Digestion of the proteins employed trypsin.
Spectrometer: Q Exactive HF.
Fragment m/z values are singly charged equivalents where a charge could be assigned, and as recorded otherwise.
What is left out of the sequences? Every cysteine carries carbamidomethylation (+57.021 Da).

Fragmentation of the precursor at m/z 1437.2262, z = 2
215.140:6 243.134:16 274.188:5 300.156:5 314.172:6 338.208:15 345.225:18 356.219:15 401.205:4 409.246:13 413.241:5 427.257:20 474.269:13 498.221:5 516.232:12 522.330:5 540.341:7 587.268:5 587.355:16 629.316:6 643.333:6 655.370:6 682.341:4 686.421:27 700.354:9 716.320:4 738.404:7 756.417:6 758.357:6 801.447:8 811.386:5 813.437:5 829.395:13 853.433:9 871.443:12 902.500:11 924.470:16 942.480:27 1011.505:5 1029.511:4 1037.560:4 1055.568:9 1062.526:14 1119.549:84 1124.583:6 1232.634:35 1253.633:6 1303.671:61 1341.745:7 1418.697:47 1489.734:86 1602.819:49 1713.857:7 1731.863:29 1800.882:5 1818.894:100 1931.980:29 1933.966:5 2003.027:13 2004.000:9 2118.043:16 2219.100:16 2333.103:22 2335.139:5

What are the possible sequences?
ELLALDTDALSEIADALGCTDVLEAVR (secure)

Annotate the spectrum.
[(215.140, "a2"), (243.134, "b2"), (274.188, "y2"), (300.156, "int ALD"), (314.172, "int EIA"), (338.208, "b3-H2O"), (345.225, "y3"), (356.219, "b3"), (401.205, "int ALDT"), (409.246, "b4-H2O"), (413.241, "int LALD"), (427.257, "b4"), (474.269, "y4"), (522.330, "b5-H2O"), (540.341, "b5"), (587.355, "y5"), (655.370, "b6"), (686.421, "y6"), (738.404, "b7-H2O"), (756.417, "b7"), (801.447, "y7"), (853.433, "b8-H2O"), (871.443, "b8"), (902.500, "y8"), (924.470, "b9-H2O"), (942.480, "b9"), (1037.560, "b10-H2O"), (1055.568, "b10"), (1062.526, "y9"), (1119.549, "y10"), (1124.583, "b11-H2O"), (1232.634, "y11"), (1253.633, "b12-H2O"), (1303.671, "y12"), (1418.697, "y13"), (1489.734, "y14"), (1602.819, "y15"), (1713.857, "y16-H2O"), (1731.863, "y16"), (1800.882, "y17-H2O"), (1818.894, "y17"), (1931.980, "y18"), (2003.027, "y19"), (2118.043, "y20"), (2219.100, "y21")]

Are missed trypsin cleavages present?
No site was missed.